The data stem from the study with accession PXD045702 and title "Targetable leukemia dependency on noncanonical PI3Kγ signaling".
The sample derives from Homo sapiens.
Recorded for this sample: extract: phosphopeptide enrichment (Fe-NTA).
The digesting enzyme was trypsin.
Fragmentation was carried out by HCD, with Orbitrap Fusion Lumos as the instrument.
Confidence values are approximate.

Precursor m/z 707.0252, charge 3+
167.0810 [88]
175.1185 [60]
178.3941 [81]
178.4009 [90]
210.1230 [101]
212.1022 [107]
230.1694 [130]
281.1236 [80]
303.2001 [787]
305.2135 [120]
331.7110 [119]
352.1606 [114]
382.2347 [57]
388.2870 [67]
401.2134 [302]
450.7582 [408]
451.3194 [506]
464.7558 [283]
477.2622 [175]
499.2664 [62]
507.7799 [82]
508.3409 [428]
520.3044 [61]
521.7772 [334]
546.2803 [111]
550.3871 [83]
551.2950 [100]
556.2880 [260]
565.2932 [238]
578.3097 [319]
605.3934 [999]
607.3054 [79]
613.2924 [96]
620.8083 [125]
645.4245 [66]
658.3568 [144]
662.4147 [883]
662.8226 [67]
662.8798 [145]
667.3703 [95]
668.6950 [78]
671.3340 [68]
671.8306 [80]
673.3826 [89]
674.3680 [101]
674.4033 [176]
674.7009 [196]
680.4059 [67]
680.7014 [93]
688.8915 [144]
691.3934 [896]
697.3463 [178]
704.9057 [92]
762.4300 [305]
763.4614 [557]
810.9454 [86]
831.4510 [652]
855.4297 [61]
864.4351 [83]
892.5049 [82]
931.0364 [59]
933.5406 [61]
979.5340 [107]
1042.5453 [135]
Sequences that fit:
#1 (tmtpro)-GDTLAS(ph)PNSETGPGK(tmtpro) (very high, 99%)
Formula: C74[13C]14H146N19[15N]4O34P | Monoisotopic mass: 2118.0491 Da | Precursor mass error: +2.2 ppm | Cleavages seen: 11 of 14 | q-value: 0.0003 | Protein: Rho GTPase-activating protein 25 (ARHGAP25, P42331)
Ion assignments: 212.1022 -> internal-PN | 303.2001 -> y3²⁺ | 305.2135 -> tag ion | 331.7110 -> y4²⁺ | 382.2347 -> y5²⁺ | 451.3194 -> y1 | 477.2622 -> b2 | 508.3409 -> y2 | 578.3097 -> b3 | 605.3934 -> y3 | 662.4147 -> y4 | 673.3826 -> b4-H2O | 674.3680 -> prec-H3PO4³⁺ | 674.7009 -> prec-H3PO4³⁺+i | 691.3934 -> b4 | 762.4300 -> b5 | 763.4614 -> y5 | 831.4510 -> b6-H3PO4 | 892.5049 -> y6 | 979.5340 -> y7 | 1042.5453 -> b8-H3PO4